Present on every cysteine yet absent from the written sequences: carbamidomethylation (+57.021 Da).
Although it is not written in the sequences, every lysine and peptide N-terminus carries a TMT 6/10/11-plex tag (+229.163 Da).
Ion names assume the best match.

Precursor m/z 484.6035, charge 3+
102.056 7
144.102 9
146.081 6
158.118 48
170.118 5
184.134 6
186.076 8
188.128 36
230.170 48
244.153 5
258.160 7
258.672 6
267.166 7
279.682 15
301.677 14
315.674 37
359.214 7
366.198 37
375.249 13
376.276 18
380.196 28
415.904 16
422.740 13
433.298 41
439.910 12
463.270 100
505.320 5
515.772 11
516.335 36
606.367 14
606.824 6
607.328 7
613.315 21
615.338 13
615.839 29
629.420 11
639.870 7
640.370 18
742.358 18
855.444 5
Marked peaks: parent-CH4SO^3+ 463.270, cleaved tag 230.170, y2 433.298, b3^2+ 315.674, y3-CH4SO 516.335, b4^2+ 380.196, b3-NH3 613.315, y1 376.276, b4-NH3 742.358, y4-CH4SO 629.420, b1 359.214, imm E 102.056, b2^2+ 258.160, b5-NH3 855.444
Best hit: ERDELM[Oxidation]GK (confidence 0.99)
Mods: oxidation on M6 | Formula: C55[13C]8H108N14[15N]2O20S | Calculated mass: 1450.7856 Da | Precursor error: +2.1 ppm | Intensity explained: 51% | Backbone bonds with an ion: 6 of 7 | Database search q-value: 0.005 | Source protein: Filamin-A-interacting protein 1 (Filip1, Q9CS72) | Residues: 571-578 | Taxon: Mus musculus | Residues the ladder does not order: L5-M6

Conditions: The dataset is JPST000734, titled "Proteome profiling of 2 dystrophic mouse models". Organism: Mus musculus. Sample conditions: strain: C57BL/6 background; material: tibialis anterior muscle; health: mixed: healthy and Duchenne muscular dystrophy models; time: 16 weeks of age; multiplexed genotypes: wild type, mdx, mdx52 (3 mice each); fraction: IEF fraction 57. Cleavage enzyme: trypsin. Run on Q Exactive, fragmented with HCD.